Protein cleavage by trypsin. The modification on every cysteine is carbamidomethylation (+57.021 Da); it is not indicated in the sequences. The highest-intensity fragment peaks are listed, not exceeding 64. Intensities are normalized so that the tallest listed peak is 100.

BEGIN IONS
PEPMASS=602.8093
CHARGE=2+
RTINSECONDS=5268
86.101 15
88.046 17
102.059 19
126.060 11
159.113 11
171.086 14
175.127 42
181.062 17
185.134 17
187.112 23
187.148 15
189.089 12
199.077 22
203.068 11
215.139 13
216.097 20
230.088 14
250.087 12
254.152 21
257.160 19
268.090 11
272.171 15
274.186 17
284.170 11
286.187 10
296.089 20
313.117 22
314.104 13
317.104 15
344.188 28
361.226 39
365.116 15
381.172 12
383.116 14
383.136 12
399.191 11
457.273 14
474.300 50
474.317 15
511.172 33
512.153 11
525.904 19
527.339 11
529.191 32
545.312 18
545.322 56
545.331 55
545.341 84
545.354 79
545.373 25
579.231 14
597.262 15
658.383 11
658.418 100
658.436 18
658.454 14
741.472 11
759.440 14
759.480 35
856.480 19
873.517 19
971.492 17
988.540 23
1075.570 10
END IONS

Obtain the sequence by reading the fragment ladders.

A neutral mass of 1203.604 Da follows from the precursor at m/z 602.8093 with charge 2+.

Beginning at water plus a proton (19.018), read the y ions from the C-terminus:
y2 274.186: +255.168 = possibly R + V
y3 361.226: +87.040 = S
y4 474.300: +113.074 = L/I
y5 545.341: +71.041 = A
y6 658.418: +113.077 = L/I
y7 759.480: +101.062 = T
y8 873.517: +114.037 = N
y9 988.540: +115.023 = D
y10 1075.570: +87.030 = S
Last y ion to whole peptide (MH+): 129.04 = E

These steps get as far as ESDNTLALS{255.168}, leaving the gaps open. L is written for L/I.

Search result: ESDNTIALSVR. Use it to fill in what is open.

255.168: VR, 255.170 by calculation
Whole peptide: calculated 1203.610 Da, measured 1203.604.

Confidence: 0.99
Ion assignments:
- a2, 189.09
- y2-17, 257.16
- y2, 274.19
- b3-18, 314.10
- y3-17, 344.19
- y3, 361.23
- y4-17, 457.27
- y4, 474.30
- y5-18, 527.34
- b5-18, 529.19
- y5, 545.34
- y6, 658.42
- y7-18, 741.47
- y7, 759.48
- y8-17, 856.48
- y8, 873.52
- y9, 988.54
- y10, 1075.57